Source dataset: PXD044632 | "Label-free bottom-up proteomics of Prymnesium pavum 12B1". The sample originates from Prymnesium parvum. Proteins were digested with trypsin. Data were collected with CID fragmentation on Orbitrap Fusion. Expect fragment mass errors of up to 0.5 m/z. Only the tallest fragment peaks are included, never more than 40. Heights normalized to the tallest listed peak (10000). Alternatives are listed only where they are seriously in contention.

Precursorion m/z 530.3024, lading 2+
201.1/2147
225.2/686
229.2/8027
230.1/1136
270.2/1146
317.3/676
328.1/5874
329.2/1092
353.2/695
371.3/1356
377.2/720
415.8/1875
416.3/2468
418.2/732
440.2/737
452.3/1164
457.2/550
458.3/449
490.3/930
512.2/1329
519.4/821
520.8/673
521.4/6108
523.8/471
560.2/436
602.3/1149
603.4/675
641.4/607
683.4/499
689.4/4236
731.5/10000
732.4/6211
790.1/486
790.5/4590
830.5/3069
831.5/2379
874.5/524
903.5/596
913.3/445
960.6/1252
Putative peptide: VGLTSADVGIK (possible, 50%) or VGITSADVGIK (possible, 50%)
These differ only by I and L, which have the same mass.
Neutral mass: 1058.590 Da
Fragment matches, assuming the first:
201.1/2147 "unassigned"
225.2/686 "unassigned"
229.2/8027 "unassigned"
230.1/1136 "unassigned"
270.2/1146 "b3"
317.3/676 "y3"
328.1/5874 "unassigned"
329.2/1092 "unassigned"
353.2/695 "b4-H2O"
371.3/1356 "b4"
377.2/720 "unassigned"
415.8/1875 "unassigned"
416.3/2468 "y4"
418.2/732 "unassigned"
440.2/737 "b5-H2O"
452.3/1164 "y9²⁺"
457.2/550 "unassigned"
458.3/449 "b5"
490.3/930 "unassigned"
512.2/1329 "unassigned"
519.4/821 "unassigned"
520.8/673 "unassigned"
521.4/6108 "prec-H2O²⁺"
523.8/471 "unassigned"
560.2/436 "unassigned"
602.3/1149 "y6"
603.4/675 "unassigned"
641.4/607 "unassigned"
683.4/499 "unassigned"
689.4/4236 "y7"
731.5/10000 "unassigned"
732.4/6211 "unassigned"
790.1/486 "unassigned"
790.5/4590 "y8"
830.5/3069 "unassigned"
831.5/2379 "unassigned"
874.5/524 "unassigned"
903.5/596 "y9"
913.3/445 "unassigned"
960.6/1252 "y10"